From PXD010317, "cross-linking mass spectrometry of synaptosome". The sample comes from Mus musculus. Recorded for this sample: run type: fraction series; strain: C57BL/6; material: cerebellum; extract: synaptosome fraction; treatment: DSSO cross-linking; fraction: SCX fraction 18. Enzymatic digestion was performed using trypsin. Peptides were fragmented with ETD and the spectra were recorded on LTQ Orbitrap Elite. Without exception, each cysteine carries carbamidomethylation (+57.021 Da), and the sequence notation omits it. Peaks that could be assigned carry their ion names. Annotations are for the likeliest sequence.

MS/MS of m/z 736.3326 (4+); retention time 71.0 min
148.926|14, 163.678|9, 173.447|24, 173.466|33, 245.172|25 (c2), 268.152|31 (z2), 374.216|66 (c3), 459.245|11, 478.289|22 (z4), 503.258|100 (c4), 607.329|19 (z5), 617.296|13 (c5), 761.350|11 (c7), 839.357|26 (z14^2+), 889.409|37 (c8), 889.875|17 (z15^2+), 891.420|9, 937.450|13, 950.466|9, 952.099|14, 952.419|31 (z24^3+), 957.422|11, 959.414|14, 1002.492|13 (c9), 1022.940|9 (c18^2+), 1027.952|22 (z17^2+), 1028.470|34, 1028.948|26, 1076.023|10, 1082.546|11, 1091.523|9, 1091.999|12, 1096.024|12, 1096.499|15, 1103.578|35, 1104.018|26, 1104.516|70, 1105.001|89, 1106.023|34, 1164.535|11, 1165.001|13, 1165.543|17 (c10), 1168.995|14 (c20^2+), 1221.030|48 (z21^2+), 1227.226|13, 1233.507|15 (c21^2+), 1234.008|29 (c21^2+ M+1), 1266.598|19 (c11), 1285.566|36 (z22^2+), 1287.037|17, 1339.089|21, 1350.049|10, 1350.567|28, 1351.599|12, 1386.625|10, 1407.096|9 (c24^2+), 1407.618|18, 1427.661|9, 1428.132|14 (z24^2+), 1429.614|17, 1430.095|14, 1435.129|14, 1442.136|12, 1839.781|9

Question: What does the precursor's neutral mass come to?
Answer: By the relation M = (m/z − 1.00728) × 4, M is 2941.301 Da.

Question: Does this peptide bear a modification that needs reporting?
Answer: Yes, the peptide bears oxidation on M14.

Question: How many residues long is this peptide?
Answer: Its length is 25 residues.

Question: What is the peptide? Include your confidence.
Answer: AREENGSQLYTTNM[+15.9949]CAGQYEELPHK - 99%

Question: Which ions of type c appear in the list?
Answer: c2, c3, c4, c5, c7, c8, c9, c10, c11, c18, c20, c21 and c24.

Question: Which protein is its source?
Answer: Metabotropic glycine receptor (Gpr158, Q8C419), residues 1093 to 1117.

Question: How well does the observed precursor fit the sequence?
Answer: With a calculated m/z of 736.3315, the error comes to +1.4 ppm.

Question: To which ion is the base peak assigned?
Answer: The peak at m/z 503.258 is the ion c4, which here means the first 4 residues (AREE), charge 1+.